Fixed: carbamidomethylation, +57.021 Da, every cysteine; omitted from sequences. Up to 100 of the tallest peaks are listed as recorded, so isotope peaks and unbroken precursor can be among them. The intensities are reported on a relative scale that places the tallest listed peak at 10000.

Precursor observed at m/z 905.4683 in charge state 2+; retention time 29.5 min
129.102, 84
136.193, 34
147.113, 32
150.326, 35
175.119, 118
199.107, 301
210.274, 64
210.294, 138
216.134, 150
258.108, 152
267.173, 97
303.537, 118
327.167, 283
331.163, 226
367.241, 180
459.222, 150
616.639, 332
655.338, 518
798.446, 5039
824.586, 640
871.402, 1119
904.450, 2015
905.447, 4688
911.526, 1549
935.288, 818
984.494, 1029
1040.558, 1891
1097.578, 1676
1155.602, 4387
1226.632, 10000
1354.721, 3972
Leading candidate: [Formyl]-VAQEKADELPTTNPIR (confidence 85%)
PTMs: formylation on the N-terminus
Theoretical neutral mass: 1808.9268 Da
Error: -2.6 ppm
Matched intensity: 68%
Backbone bonds with an ion: 9 of 15
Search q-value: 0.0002
Protein match: 14-3-3-like protein (erb14, Q7X7A7)
Position in protein: 159-174
Observed mass: 1808.922 Da
Order taken from the database: V1-A2, P10-I15
Fragment assignments:
mz,ion
175.119,y1
199.107,b2
258.108,int. QE
327.167,b3
367.241,y3-H2O
655.338,b6
798.446,y7
911.526,y8
1040.558,y9
1155.602,y10
1226.632,y11
1354.721,y12

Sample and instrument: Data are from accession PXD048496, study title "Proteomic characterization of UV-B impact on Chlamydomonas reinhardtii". Sample source (organism): Chlamydomonas reinhardtii. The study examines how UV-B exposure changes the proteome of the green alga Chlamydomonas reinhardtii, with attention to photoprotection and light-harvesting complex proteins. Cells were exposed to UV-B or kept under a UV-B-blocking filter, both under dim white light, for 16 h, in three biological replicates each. Experimental condition: material: cells, membrane-enriched pellet; treatment: UV-B; time: 16 h; medium: High Salt Medium. enzyme=trypsin. Instrument of acquisition: Q Exactive HF.